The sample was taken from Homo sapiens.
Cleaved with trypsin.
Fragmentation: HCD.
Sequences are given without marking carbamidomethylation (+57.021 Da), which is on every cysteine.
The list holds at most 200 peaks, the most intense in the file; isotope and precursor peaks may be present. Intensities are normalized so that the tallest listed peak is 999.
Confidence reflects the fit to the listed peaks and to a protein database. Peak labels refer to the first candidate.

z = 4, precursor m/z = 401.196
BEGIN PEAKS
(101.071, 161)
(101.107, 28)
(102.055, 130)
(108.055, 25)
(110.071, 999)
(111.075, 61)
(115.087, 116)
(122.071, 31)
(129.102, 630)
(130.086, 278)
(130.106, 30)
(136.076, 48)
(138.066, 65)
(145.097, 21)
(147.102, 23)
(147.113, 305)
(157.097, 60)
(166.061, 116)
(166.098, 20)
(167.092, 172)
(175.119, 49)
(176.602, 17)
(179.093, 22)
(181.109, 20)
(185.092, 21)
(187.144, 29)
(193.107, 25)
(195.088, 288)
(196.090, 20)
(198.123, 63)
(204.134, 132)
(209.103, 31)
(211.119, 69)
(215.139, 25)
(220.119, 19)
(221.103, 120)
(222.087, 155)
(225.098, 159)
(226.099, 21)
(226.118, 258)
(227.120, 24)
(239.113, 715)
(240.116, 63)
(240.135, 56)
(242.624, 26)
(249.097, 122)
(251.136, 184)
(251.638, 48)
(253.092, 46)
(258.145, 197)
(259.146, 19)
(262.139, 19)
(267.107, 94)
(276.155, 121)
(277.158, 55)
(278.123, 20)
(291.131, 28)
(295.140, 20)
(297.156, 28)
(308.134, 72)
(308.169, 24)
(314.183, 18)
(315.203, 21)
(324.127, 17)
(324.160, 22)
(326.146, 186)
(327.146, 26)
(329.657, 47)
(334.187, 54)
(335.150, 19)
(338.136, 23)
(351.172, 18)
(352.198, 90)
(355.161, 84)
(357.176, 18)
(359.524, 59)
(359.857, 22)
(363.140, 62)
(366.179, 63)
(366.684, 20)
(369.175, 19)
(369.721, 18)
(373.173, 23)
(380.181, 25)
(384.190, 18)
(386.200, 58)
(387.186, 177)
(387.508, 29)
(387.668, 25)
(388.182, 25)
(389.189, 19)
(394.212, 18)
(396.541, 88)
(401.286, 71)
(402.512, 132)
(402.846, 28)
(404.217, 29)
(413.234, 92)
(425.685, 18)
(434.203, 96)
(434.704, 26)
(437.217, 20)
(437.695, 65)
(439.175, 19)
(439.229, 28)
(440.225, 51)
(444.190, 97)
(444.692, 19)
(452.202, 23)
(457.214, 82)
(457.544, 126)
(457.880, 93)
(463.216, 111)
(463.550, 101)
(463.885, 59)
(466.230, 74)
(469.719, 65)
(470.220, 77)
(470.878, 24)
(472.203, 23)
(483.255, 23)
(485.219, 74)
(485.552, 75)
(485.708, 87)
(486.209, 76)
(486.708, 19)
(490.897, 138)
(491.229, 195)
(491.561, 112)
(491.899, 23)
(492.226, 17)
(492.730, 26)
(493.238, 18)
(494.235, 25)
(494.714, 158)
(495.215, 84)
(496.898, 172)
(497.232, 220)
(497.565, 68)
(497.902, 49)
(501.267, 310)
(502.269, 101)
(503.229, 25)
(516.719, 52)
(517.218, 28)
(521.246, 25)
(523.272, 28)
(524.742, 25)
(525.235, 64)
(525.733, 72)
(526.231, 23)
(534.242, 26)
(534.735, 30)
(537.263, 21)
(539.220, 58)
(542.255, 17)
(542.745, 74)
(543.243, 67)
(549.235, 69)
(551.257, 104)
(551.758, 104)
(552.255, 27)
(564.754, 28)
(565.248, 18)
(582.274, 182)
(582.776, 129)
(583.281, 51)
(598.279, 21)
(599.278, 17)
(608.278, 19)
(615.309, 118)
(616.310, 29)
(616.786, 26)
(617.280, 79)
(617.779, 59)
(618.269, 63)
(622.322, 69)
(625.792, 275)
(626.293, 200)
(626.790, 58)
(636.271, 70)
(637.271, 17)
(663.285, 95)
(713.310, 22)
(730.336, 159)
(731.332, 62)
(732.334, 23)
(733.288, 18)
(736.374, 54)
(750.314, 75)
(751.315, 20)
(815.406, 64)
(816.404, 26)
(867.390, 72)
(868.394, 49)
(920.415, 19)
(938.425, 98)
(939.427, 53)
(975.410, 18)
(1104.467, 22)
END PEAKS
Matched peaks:
y_1+: 147.113
y_2+: 276.155
y_3+: 404.217
y_4+: 501.267
y_4++: 251.136
y_5+: 615.309
y_6+: 730.336
y_7+: 867.390
y_7++: 434.203
y_8+: 938.425
y_8++: 469.719
y_10++: 582.274
y_11++: 625.792
y_12+++: 463.216
y_13+++: 496.898
b_2+: 215.139
b_3+: 352.198
b_3++: 176.602
b_4+: 439.229
b_4++: 220.119
b_9++: 494.235
b_10++: 551.257
y_1-H2O+: 129.102
y_1-NH3+: 130.086
y_2-H2O+: 258.145
y_3-H2O+: 386.200
y_3-NH3+: 387.186
y_4-H2O+: 483.255
y_4-NH3++: 242.624
y_5-NH3+: 598.279
y_6-NH3+: 713.310
y_7-NH3++: 425.685
y_8-H2O+: 920.415
y_9-H2O++: 524.742
y_9-NH3++: 525.235
y_11-H2O++: 616.786
y_11-NH3++: 617.280
b_3-H2O+: 334.187
b_6-NH3++: 324.160
b_10-H2O++: 542.255
b_10-NH3++: 542.745
a_2+: 187.144
PQA internal: 297.156
THS-H2O internal: 308.134
THS internal: 326.146
PQE internal: 355.161
SPQA internal: 384.190
PQAHDN internal: 663.285
imm. Q: 101.071
imm. K: 101.107
imm. E: 102.055
imm. H: 110.071
imm. H iso1: 111.075
y_1-H2O+ iso1: 130.106
y_4++ iso1: 251.638
y_2-H2O+ iso1: 259.146
y_2+ iso1: 277.158
y_7++ iso1: 434.704
y_12+++ iso1: 463.550
y_12+++ iso2: 463.885
y_8++ iso1: 470.220
y_13+++ iso1: 497.232
y_13+++ iso2: 497.565
y_13+++ iso3: 497.902
y_4+ iso1: 502.269
y_9-NH3++ iso1: 525.733
y_9-NH3++ iso2: 526.231
b_10-NH3++ iso1: 543.243
b_10++ iso1: 551.758
b_10++ iso2: 552.255
y_10++ iso1: 582.776
y_10++ iso2: 583.281
y_5+ iso1: 616.310
y_11-NH3++ iso1: 617.779
y_11++ iso1: 626.293
y_11++ iso2: 626.790
y_7+ iso1: 868.394
y_8+ iso1: 939.427
Peptide candidates:
#1 ITHSPQAHDNPQEK | secure
Intensity explained: 53%
Protein match: Ephrin-A1 (EFNA1, P20827)
Species: Homo sapiens
Neutral mass: 1600.755 Da
Order not fixed by the main ion series: P5-Q6